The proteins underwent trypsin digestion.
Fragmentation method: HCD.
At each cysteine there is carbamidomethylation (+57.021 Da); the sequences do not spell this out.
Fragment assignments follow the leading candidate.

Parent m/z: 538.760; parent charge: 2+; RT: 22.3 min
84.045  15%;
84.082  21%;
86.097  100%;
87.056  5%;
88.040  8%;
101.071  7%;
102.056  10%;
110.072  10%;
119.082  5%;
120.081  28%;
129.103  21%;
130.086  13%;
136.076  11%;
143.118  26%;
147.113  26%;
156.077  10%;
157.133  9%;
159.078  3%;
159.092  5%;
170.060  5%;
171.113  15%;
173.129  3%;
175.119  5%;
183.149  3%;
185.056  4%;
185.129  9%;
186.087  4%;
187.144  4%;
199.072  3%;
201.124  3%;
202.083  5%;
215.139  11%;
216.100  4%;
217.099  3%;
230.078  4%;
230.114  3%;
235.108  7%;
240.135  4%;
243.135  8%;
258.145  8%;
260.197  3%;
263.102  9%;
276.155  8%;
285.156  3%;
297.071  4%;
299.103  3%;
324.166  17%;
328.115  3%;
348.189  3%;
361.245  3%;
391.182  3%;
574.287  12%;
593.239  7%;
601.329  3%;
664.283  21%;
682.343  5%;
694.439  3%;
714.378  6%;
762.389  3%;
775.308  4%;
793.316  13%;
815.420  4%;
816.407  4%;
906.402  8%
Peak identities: 147.113 -> y1+; 276.155 -> y2+; 391.182 -> y3+; 593.239 -> y5+; 664.283 -> y6+; 793.316 -> y7+; 906.402 -> y8+; 171.113 -> b2+; 129.103 -> y1-H2O+; 130.086 -> y1-NH3+; 258.145 -> y2-H2O+; 775.308 -> y7-H2O+; 143.118 -> a2+; 159.078 -> int. AS; 215.139 -> int. LE-CO; 243.135 -> int. LE; 84.045 -> imm. E-H2O; 84.082 -> imm. K-NH3; 86.097 -> imm. L/I; 88.040 -> imm. D; 102.056 -> imm. E
Best match: GLLEASDDEK
How sure: 99%
Chemical formula: C44H73N11O20 | Theoretical neutral mass: 1075.5033 Da | Explained intensity: 58% | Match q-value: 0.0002 | Order not shown by the fragments: G1-L2, S6-D7